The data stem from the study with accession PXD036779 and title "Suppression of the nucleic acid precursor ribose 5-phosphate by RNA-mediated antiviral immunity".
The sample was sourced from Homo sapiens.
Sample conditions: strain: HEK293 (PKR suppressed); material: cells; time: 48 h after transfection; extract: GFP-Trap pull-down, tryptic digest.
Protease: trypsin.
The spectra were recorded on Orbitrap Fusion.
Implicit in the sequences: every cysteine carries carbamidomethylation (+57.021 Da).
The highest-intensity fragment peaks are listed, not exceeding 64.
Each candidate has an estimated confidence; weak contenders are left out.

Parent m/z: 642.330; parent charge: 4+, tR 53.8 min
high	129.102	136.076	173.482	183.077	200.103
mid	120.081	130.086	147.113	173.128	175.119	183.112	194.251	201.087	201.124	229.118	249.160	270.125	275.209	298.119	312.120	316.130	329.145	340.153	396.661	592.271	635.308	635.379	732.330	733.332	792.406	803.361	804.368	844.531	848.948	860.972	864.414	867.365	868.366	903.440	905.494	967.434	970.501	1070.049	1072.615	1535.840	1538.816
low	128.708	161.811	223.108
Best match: AQEVEAELLESHQEETNQLLKK, fairly high
Chemical formula: C109H180N30O41
Calculated mass: 2565.2922 Da
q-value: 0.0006
Protein match: Golgin subfamily A member 4 (GOLGA4, Q13439)
Protein positions: 2023-2044
Species: Homo sapiens
Measured neutral mass: 2565.291 Da
Matched peaks:
* 147.113 = y1+
* 275.209 = y2+
* 844.531 = y7+
* 792.406 = y13++
* 848.948 = y14++
* 905.494 = y15++
* 1070.049 = y18++
* 200.103 = b2+
* 329.145 = b3+
* 129.102 = y1-H2O+
* 130.086 = y1-NH3+
* 183.077 = b2-NH3+
* 312.120 = b3-NH3+